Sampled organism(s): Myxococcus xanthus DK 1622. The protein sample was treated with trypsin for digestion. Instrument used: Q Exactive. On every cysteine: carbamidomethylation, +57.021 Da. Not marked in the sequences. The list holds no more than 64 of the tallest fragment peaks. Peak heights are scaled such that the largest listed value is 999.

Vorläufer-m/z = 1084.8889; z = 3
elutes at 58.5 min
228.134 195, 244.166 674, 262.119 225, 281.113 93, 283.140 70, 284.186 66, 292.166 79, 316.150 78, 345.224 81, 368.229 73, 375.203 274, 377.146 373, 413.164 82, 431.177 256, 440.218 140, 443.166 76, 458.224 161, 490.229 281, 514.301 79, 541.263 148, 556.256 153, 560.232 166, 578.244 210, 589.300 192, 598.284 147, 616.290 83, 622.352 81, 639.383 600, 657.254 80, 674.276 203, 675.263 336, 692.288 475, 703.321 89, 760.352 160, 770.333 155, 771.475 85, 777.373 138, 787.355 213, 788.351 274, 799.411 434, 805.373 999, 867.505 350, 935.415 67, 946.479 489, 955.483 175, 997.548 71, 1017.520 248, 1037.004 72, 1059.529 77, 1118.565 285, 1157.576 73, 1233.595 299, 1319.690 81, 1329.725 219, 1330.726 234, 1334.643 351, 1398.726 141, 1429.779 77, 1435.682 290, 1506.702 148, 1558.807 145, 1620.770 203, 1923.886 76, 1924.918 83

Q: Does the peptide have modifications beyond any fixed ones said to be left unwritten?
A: The answer is no.

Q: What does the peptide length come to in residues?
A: The peptide is 31 residues long.

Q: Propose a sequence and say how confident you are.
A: ADLGTTGPIIYKVGFVNATTDTAFCPANLPK, 0.99

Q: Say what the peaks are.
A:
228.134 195 ?, 244.166 674 y2, 262.119 225 ?, 281.113 93 ?, 283.140 70 internal PAN, 284.186 66 ?, 292.166 79 ?, 316.150 78 ?, 345.224 81 ?, 368.229 73 ?, 375.203 274 ?, 377.146 373 ?, 413.164 82 ?, 431.177 256 ?, 440.218 140 b5-H2O, 443.166 76 ?, 458.224 161 b5, 490.229 281 ?, 514.301 79 ?, 541.263 148 b6-H2O, 556.256 153 ?, 560.232 166 ?, 578.244 210 ?, 589.300 192 ?, 598.284 147 b7-H2O, 616.290 83 b7, 622.352 81 y6-NH3, 639.383 600 y6, 657.254 80 ?, 674.276 203 ?, 675.263 336 ?, 692.288 475 ?, 703.321 89 ?, 760.352 160 ?, 770.333 155 ?, 771.475 85 ?, 777.373 138 ?, 787.355 213 ?, 788.351 274 ?, 799.411 434 y7, 805.373 999 ?, 867.505 350 ?, 935.415 67 ?, 946.479 489 y8, 955.483 175 ?, 997.548 71 ?, 1017.520 248 y9, 1037.004 72 ?, 1059.529 77 b21-NH3^2+, 1118.565 285 y10, 1157.576 73 y21^2+, 1233.595 299 y11, 1319.690 81 ?, 1329.725 219 b13, 1330.726 234 b13 iso1, 1334.643 351 y12, 1398.726 141 ?, 1429.779 77 ?, 1435.682 290 y13, 1506.702 148 y14, 1558.807 145 ?, 1620.770 203 y15, 1923.886 76 ?, 1924.918 83 ?

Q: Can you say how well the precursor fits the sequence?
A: Against the calculated m/z of 1084.8918, the error is -2.7 ppm.

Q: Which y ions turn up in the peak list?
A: y2, y6, y7, y8, y9, y10, y11, y12, y13, y14, y15 and y21.

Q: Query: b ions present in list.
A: b5, b7 and b13.

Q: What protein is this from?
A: Uncharacterized protein (MXAN_4860, Q1D2V4), residues 203 to 233.